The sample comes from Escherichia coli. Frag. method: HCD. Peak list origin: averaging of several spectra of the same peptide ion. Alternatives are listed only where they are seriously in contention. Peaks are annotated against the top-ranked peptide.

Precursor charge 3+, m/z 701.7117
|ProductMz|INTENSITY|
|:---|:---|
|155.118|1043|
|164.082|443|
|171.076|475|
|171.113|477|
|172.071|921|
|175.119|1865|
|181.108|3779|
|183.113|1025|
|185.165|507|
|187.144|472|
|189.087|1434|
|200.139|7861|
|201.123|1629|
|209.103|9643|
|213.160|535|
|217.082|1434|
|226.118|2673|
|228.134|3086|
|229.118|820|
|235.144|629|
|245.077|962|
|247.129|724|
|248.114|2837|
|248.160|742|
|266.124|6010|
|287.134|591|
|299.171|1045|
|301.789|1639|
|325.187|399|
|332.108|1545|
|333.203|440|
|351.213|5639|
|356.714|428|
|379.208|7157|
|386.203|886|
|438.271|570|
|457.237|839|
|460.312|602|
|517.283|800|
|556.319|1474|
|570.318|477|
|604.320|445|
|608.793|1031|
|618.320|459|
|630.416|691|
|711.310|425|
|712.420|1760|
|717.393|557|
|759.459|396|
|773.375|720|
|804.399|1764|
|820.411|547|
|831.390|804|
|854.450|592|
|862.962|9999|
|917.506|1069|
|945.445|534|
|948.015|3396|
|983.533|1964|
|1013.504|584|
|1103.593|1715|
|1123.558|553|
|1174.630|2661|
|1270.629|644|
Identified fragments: y1 at 175.119, y5 at 556.319, y6 at 712.420, y6++ at 356.714, y16++ at 862.962, y18++ at 948.015, y19++ at 983.533, b2 at 209.103, b3 at 266.124, b4 at 379.208, b6 at 604.320, y11-NH3 at 1123.558, y12-NH3 at 1270.629, y16-NH3++ at 854.450, b3-H2O at 248.114, a2 at 181.108, a4 at 351.213, int GI at 171.113, int IV-CO at 185.165, int IV at 213.160, int PQ at 226.118, int PQIV at 438.271
Likeliest peptide: HAGIPQIVFGQGADRPVNAR
Chance of being right: 90%
PTMs: none
Elemental formula: C92H147N31O26
Theoretical neutral mass: 2102.1134 Da
Order not fixed by the main ion series: P5-Q6, I7-D14, P16-A19